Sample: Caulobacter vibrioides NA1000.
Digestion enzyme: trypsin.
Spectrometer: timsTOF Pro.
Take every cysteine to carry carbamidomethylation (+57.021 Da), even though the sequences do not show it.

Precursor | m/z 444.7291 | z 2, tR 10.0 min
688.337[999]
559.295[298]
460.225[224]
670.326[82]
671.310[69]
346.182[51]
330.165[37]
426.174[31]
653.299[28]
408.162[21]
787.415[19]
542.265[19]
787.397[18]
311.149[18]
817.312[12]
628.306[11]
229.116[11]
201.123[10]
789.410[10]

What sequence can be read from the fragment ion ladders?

The precursor, m/z 444.7291 with charge state 2+, has neutral mass 887.444 Da.

y ladder, starting at 19.018 for water plus a proton, read from the C-terminus:
y? 346.182: +327.164 = residues left unassigned
y? 460.225: +114.043 = N
y? 559.295: +99.070 = V
y? 688.337: +129.042 = E
y? 787.397: +99.060 = V
Subtract the last y ion from the whole peptide (MH+): 101.05 = T

b series | from N-terminus | start H+ (1.007):
b2 201.123: +200.116 = a gap that may be L/I + S, or T + V (this step gives no order)
b3 330.165: +129.042 = E

Result: TVEVN<gap 327.164>, incomplete where a mass is shown.

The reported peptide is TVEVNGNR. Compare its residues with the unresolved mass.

- GNR: calculated 327.166, observed 327.164
Total: 887.446 Da calculated, 887.444 Da from the precursor.

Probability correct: 99%
Interpreted peaks:
346.18: y3
460.23: y4
559.30: y5
688.34: y6
787.40: y7
201.12: b2
330.17: b3
542.27: y5-NH3
670.33: y6-H2O
671.31: y6-NH3
229.12: internal VE